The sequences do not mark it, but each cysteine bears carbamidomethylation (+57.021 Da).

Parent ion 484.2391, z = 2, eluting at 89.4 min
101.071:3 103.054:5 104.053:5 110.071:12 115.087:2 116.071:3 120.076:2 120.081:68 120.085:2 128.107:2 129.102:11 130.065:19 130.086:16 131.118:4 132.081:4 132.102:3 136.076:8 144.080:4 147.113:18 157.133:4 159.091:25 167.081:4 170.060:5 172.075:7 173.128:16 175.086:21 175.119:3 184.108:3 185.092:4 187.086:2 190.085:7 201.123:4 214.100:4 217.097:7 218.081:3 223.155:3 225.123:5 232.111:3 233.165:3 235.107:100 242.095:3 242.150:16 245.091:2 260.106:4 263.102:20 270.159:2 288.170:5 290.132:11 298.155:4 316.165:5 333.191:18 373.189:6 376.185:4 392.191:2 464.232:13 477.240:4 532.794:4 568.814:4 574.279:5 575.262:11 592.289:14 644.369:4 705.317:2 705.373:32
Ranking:
#1 DFLQMWK | 0.98
Mods: none
Chemical formula: C46H66N10O11S
Theoretical neutral mass: 966.4633 Da
Mass error: +0.3 ppm
Observed mass: 966.464 Da
Stretches of unproven order: D1-F2
Annotated peaks: {"immonium Q": 101.071, "immonium M": 104.053, "immonium F": 120.081, "y1-H2O": 129.102, "y1-NH3": 130.086, "y1": 147.113, "immonium W": 159.091, "int(QM-CO)": 232.111, "a2": 235.107, "int(LQ)": 242.150, "b2-H2O": 245.091, "int(QM)": 260.106, "b2": 263.102, "y2-NH3": 316.165, "y2": 333.191, "int(LQM)": 373.189, "b3": 376.185, "y3": 464.232, "y4-H2O": 574.279, "y4-NH3": 575.262, "y4": 592.289, "y5": 705.373}

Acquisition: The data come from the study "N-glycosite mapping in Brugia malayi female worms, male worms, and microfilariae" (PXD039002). The specimen is from Brugia malayi. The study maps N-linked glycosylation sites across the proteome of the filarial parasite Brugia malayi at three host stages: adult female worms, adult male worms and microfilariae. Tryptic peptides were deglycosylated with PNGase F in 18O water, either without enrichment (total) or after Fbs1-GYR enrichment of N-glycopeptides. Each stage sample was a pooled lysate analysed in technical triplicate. Conditions of this sample: material: microfilariae; time: microfilariae; treatment: PNGase F deglycosylation in 18O water; extract: total tryptic peptides (no enrichment). Peptides were generated by digestion with trypsin. MS instrument: Q Exactive | fragmentation: HCD.